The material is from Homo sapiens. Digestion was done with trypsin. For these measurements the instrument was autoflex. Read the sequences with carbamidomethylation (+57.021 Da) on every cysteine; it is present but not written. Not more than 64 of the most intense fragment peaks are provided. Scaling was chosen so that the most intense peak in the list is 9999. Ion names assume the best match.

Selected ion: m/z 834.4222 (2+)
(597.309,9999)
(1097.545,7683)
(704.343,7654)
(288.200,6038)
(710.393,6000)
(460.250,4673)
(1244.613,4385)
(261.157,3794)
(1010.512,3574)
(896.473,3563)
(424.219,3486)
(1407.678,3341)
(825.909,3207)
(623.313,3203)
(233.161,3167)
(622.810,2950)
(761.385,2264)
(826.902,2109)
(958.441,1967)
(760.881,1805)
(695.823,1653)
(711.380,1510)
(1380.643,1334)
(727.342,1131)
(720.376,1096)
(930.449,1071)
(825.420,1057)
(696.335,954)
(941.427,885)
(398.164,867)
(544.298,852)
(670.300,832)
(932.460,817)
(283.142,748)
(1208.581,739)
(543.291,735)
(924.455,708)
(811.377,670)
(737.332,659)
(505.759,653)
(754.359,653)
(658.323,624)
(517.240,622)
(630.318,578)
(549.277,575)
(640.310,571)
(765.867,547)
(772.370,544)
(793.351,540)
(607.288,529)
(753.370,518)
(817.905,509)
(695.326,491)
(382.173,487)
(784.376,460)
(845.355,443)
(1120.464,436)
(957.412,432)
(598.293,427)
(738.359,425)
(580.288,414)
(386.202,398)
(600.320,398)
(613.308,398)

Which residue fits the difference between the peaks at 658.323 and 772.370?
The difference is 114.047, which corresponds to asparagine (N), residue mass 114.043.

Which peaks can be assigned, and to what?
288.200 is y2+ +LR | 460.250 is y4+ +GD | 597.309 is y5+ +H | 710.393 is y6+ +L | 896.473 is y7+ +W | 1010.512 is y8+ +N | 505.759 is y8++ | 1097.545 is y9+ +S | 549.277 is y9++ | 1244.613 is y10+ +F | 622.810 is y10++ | 1407.678 is y11+ +Y | 704.343 is y11++ | 760.881 is y12++ +L | 261.157 is b2+ +FL | 424.219 is b3+ +Y | 658.323 is b5+ +FS | 772.370 is b6+ +N | 958.441 is b7+ +W | 1208.581 is b9+ +LH | 1380.643 is b11+ +GD | 386.202 is y3-NH3+ | 580.288 is y5-NH3+ | 695.326 is y11-H2O++ | 695.823 is y11-NH3++ | 640.310 is b5-H2O+ | 754.359 is b6-H2O+ | 941.427 is b7-NH3+ | 738.359 is b12-H2O++ | 233.161 is a2+ | 930.449 is a7+ | 825.420 is precursor-H2O++ | 825.909 is precursor-NH3++ | 623.313 is y10++ 13C | 761.385 is y12++ 13C

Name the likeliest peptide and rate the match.
FLYFSNWLHGDLR (99%)

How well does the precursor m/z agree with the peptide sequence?
Taking 834.4201 as the calculated m/z, the error equals +2.5 ppm.

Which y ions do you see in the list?
y2, y4, y5, y6, y7, y8, y9, y10, y11 and y12.

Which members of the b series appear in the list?
b2, b3, b5, b6, b7, b9 and b11.

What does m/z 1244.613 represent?
The ion y10+ accounts for m/z 1244.613: the last 10 residues (FSNWLHGDLR), charge 1+.